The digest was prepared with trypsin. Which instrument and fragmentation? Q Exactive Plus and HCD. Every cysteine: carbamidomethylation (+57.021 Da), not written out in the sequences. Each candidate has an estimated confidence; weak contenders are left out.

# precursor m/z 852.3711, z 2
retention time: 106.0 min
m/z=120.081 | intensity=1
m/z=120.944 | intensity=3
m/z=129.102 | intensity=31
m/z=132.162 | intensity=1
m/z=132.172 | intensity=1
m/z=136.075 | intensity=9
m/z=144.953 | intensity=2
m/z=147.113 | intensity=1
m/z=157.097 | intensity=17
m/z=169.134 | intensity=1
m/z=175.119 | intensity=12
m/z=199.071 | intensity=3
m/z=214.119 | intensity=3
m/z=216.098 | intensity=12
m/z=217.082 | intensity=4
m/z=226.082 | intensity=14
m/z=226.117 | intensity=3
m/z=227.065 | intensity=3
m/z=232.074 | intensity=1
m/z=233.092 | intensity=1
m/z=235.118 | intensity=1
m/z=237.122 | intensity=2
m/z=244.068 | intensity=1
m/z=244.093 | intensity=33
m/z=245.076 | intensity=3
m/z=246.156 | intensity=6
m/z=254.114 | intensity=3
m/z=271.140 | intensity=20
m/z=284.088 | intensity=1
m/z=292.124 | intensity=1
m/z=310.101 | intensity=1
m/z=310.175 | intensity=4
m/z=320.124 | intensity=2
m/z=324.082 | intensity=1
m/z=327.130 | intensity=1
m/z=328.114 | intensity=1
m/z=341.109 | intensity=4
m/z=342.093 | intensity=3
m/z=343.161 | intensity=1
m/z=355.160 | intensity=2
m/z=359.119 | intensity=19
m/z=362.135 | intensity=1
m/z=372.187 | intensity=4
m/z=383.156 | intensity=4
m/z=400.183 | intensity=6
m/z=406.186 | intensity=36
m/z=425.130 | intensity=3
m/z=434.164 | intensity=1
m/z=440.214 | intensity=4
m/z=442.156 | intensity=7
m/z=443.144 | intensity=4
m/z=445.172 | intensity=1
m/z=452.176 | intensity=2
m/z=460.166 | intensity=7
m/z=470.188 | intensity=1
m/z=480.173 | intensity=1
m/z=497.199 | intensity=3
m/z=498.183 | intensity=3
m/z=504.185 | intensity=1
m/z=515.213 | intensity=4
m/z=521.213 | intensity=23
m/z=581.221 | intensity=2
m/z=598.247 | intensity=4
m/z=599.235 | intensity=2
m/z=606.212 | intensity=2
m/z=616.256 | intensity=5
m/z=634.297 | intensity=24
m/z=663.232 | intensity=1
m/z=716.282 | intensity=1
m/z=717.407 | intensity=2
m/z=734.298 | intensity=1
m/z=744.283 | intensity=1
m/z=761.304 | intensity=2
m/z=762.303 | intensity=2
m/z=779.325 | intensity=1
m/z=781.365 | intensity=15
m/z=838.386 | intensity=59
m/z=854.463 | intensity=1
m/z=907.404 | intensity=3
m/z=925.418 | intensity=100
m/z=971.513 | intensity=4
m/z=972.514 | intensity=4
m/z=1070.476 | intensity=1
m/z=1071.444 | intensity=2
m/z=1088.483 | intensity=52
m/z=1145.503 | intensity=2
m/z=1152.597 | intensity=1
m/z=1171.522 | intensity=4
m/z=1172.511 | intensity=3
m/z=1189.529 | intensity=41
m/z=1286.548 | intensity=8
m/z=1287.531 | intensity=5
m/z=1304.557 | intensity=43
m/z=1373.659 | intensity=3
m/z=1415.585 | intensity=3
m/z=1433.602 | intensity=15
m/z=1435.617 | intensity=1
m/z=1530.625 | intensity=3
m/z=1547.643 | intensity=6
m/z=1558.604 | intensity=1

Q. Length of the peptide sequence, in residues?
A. 15 residues long.

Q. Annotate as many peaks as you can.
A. 175.12 (y1); 246.16 (y2); 406.19 (y3); 521.21 (y4); 634.30 (y5); 781.37 (y6); 838.39 (y7); 925.42 (y8); 1088.48 (y9); 1189.53 (y10); 1304.56 (y11); 1433.60 (y12); 1547.64 (y13); 157.10 (b2); 271.14 (b3); 400.18 (b4); 515.21 (b5); 616.26 (b6); 779.33 (b7); 504.19 (y4-NH3); 907.40 (y8-H2O); 1070.48 (y9-H2O); 1171.52 (y10-H2O); 1172.51 (y10-NH3); 1286.55 (y11-H2O); 1287.53 (y11-NH3); 1415.59 (y12-H2O); 1530.63 (y13-NH3); 254.11 (b3-NH3); 383.16 (b4-NH3); 497.20 (b5-H2O); 498.18 (b5-NH3); 598.25 (b6-H2O); 599.24 (b6-NH3); 761.30 (b7-H2O); 129.10 (a2); 372.19 (a4); 199.07 (internal DT-H2O); 214.12 (internal VN); 216.10 (internal NE-CO); 217.08 (internal DT); 226.08 (internal NE-H2O); 227.07 (internal ED-H2O); 232.07 (internal CA); 244.09 (internal NE); 245.08 (internal ED); 341.11 (internal NED-H2O); 343.16 (internal VNE); 359.12 (internal NED); 460.17 (internal NEDT); 120.08 (immonium F); 136.08 (immonium Y)

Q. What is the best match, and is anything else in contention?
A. GVNEDTYSGFLDCAR
Conf.: confident, 99%

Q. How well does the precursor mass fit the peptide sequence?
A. +1.1 ppm, based on a calculated m/z of 852.3701.

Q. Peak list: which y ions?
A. y1, y2, y3, y4, y5, y6, y7, y8, y9, y10, y11, y12 and y13.

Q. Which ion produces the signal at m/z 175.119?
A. m/z 175.119 is labelled y1, which refers to the last residue (R), charge 1+.